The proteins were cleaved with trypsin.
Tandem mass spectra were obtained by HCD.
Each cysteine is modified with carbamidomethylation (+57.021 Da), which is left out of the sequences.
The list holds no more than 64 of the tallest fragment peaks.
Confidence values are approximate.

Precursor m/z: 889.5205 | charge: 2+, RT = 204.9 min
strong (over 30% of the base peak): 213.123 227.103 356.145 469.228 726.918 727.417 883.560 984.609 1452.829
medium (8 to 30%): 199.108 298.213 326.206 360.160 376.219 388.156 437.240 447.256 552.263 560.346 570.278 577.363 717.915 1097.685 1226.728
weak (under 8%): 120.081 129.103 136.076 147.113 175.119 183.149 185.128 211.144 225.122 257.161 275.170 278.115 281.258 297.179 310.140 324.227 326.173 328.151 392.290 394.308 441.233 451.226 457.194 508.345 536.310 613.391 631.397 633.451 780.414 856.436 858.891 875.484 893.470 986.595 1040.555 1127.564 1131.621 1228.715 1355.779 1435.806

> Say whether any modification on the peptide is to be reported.
Yes, the peptide carries acetylation on the N-terminus.

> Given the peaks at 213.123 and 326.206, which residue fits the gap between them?
The spacing of 113.083 matches leucine or isoleucine (L/I), whose residue mass is 113.084.

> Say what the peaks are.
129.103 y1-H2O+, 147.113 y1+, 183.149 int LP-CO, 185.128 a2+, 199.108 int TP, 211.144 int LP, 213.123 b2+, 227.103 int PE, 257.161 y2-H2O+, 275.170 y2+, 298.213 a3+, 324.227 int LLP, 326.206 b3+, 356.145 int PEE, 376.219 y3+, 441.233 int ELTP, 447.256 y4+, 469.228 int LPEE, 508.345 int PLILA, 560.346 y5+, 570.278 int PEELT, 717.915 y13-H2O++, 726.918 y13++, 727.417 y13++ isotope, 883.560 y8+, 984.609 y9+, 1097.685 y10+, 1226.728 y11+, 1355.779 y12+, 1435.806 y13-NH3+, 1452.829 y13+

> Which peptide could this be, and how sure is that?
[Acetyl]-GLLPEELTPLILATQK [very high, 99%]

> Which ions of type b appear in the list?
b2 and b3.

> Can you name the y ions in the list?
y1, y2, y3, y4, y5, y8, y9, y10, y11, y12 and y13.

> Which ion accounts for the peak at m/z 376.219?
The identity of the m/z 376.219 peak is y3+: the last 3 residues (TQK), charge 1+.

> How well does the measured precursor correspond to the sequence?
The calculated m/z comes out at 889.5191, for an error of +1.5 ppm.